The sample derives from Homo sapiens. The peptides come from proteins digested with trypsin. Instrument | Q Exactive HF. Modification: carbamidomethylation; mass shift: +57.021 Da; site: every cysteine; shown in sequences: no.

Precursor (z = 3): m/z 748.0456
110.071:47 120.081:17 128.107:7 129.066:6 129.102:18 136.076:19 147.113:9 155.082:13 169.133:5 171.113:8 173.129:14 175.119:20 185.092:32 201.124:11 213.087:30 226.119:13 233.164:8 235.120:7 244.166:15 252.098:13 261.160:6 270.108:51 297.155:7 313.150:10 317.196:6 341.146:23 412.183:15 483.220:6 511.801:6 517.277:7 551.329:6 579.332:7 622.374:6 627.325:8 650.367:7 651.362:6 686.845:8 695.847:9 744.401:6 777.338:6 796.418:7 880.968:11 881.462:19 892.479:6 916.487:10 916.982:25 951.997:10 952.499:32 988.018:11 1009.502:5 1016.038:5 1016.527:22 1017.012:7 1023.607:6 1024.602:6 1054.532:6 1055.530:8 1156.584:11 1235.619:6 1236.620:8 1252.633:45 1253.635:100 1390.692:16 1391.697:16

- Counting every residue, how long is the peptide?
  22 residues long.

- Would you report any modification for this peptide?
  No modifications to list.

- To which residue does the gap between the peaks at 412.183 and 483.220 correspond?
  A gap of 71.037 fits alanine (A), residue mass 71.037.

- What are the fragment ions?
  175.119 is y1 +R, 317.196 is y3 +AA, 517.277 is y5 +AE, 744.401 is y7 +NL, 1054.532 is y9 +YF, 1252.633 is y11 +PT, 213.087 is b2 +DP, 270.108 is b3 +G, 341.146 is b4 +A, 412.183 is b5 +A, 483.220 is b6 +A, 1055.530 is y21-NH3++, 252.098 is b3-H2O, 185.092 is a2, 313.150 is a4, 226.119 is int(PGA), 297.155 is int(PGAA), 110.071 is imm. H, 120.081 is imm. F, 136.076 is imm. Y

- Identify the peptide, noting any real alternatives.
  1. DPGAAAGLSLHPTYFNLAEAAR: 99%